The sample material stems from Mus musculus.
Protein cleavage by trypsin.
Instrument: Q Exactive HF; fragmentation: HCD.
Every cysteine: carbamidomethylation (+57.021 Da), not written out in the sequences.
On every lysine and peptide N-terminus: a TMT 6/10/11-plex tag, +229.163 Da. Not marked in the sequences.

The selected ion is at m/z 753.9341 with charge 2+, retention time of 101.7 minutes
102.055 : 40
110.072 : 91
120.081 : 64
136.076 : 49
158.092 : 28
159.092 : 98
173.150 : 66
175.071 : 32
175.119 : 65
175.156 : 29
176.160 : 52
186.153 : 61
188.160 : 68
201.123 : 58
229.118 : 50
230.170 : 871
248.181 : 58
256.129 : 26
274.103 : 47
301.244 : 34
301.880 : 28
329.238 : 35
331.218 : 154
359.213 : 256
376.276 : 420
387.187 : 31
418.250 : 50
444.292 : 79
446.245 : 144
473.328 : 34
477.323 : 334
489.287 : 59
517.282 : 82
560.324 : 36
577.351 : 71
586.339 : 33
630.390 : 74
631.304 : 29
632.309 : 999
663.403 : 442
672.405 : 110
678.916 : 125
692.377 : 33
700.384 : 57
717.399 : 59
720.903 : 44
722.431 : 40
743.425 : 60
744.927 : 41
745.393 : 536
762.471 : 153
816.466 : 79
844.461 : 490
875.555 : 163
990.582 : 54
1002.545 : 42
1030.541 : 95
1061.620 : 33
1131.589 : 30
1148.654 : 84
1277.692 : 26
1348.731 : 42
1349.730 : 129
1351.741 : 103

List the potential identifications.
{"ESADLVWTK": "secure"}

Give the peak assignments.
632.309 [b(4)] | 230.170 [tag ion] | 745.393 [b(5)] | 844.461 [b(6)] | 663.403 [y(3)] | 376.276 [y(1)] | 477.323 [y(2)] | 359.213 [b(1)] | 875.555 [y(5)] | 331.218 [a(1)] | 762.471 [y(4)] | 446.245 [b(2)] | 159.092 [W immonium] | 1030.541 [b(7)] | 1148.654 [y(8)] | 517.282 [b(3)] | 816.466 [a(6)] | 717.399 [a(5)] | 489.287 [a(3)] | 201.123 [internal DL-CO] | 990.582 [y(6)] | 418.250 [a(2)] | 229.118 [internal DL] | 274.103 [internal SAD] | 1002.545 [a(7)] | 744.927 [p-H2O 2+] | 102.055 [E immonium] | 1061.620 [y(7)] | 387.187 [internal SADL] | 1131.589 [b(8)]

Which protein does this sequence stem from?
Titin (Ttn, A2ASS6), residues 19607 to 19615.

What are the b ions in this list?
b1, b2, b3, b4, b5, b6, b7 and b8.

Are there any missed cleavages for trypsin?
Count: 0.